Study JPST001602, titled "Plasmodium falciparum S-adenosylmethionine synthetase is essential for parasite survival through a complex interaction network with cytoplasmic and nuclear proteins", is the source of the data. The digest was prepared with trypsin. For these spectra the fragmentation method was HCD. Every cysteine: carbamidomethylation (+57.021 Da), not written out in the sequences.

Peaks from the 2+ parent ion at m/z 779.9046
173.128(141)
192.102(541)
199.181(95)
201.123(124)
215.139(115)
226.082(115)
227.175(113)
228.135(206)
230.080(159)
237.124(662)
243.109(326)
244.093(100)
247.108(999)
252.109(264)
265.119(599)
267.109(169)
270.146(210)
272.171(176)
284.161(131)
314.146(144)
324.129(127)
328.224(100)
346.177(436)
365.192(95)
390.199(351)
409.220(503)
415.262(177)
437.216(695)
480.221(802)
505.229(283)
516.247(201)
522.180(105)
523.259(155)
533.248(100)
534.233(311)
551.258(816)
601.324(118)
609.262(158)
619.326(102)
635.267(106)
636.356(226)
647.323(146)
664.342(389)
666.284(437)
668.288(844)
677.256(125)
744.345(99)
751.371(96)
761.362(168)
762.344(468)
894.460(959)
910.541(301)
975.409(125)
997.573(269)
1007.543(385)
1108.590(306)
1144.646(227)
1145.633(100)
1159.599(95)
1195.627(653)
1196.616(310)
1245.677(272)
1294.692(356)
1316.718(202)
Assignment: YTVSTIIIYDNEK, 0.99
Share of listed intensity explained: 38%
Backbone bonds with an ion: 8 of 12
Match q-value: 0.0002
Precursor neutral mass: 1557.795 Da
Order taken from the database: Y1-T2, N11-K13
Fragment ions: 237.12 a2, 247.11 b2-H2O, 265.12 b2, 328.22 internal TII, 346.18 b3-H2O, 390.20 y3, 505.23 y4, 522.18 internal YDNE, 668.29 y5, 894.46 y7, 1007.54 y8, 1108.59 y9, 1195.63 y10, 1294.69 y11